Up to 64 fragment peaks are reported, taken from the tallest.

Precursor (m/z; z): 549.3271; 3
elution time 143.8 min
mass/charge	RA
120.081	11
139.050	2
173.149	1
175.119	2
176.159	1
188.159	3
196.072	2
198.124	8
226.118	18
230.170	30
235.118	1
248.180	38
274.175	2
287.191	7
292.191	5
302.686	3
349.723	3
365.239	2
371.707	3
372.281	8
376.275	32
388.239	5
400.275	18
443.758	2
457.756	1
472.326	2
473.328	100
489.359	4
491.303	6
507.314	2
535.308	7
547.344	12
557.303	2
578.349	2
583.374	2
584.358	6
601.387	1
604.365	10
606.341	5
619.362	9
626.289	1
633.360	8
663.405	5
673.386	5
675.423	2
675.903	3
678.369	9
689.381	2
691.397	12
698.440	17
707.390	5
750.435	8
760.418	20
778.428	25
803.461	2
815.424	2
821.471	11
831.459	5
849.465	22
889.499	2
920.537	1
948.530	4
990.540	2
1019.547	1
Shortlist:
#1 [+229.1629]-GIFGSSAVPQPK[+229.1629]: high
Modifications: a TMT 6/10/11-plex tag on the N-terminus and a TMT 6/10/11-plex tag on K12
Formula: C70[13C]8H126N16[15N]2O20
Calculated mass: 1644.9605 Da
Share of listed intensity explained: 72%
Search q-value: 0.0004
Neutral mass: 1644.959 Da
Assignments: 376.275 (y1+ +K[+229.1629]); 473.328 (y2+ +P); 601.387 (y3+ +Q); 698.440 (y4+ +P); 349.723 (y4++); 287.191 (b1+ +[+229.1629]-G); 400.275 (b2+ +I); 547.344 (b3+ +F); 604.365 (b4+ +G); 691.397 (b5+ +S); 778.428 (b6+ +S); 849.465 (b7+ +A); 948.530 (b8+ +V); 583.374 (y3-H2O+); 584.358 (y3-NH3+); 673.386 (b5-H2O+); 760.418 (b6-H2O+); 831.459 (b7-H2O+); 372.281 (a2+); 663.405 (a5+); 750.435 (a6+); 821.471 (a7+); 920.537 (a8+); 198.124 (internal PQ-CO); 226.118 (internal PQ); 120.081 (imm(F)); 230.170 (cleaved tag)

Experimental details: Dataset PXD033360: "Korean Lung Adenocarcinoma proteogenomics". Origin (species): Homo sapiens. The digesting enzyme was trypsin. Fragment spectra were generated by HCD and measured on Q Exactive.